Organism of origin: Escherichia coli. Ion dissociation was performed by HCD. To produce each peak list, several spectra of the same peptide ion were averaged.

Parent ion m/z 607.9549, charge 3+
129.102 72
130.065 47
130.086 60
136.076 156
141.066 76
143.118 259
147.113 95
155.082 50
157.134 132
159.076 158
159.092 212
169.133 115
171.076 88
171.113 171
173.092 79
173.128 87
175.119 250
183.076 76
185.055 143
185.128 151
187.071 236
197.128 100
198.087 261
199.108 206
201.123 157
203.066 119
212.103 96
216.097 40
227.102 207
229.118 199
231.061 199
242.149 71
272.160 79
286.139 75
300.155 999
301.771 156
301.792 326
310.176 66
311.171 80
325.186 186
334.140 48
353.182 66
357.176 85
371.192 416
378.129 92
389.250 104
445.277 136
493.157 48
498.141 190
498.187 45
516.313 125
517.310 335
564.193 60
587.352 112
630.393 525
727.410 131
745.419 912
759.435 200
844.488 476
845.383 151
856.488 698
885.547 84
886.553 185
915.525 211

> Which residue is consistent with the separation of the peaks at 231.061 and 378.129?
For a gap of 147.068, the match is phenylalanine (F), with residue mass 147.068.

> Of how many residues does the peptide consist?
16 residues.

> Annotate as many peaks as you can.
175.119 -> y1 | 389.250 -> y3 | 517.310 -> y4 | 630.393 -> y5 | 759.435 -> y6 | 856.488 -> y7 | 231.061 -> b2 | 378.129 -> b3 | 493.157 -> b4 | 564.193 -> b5 | 203.066 -> a2 | 334.140 -> internal-FDA | 353.182 -> internal-ELQ-18 | 371.192 -> internal-ELQ

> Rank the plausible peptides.
DDFDASSLDPELQTLR, high, 99%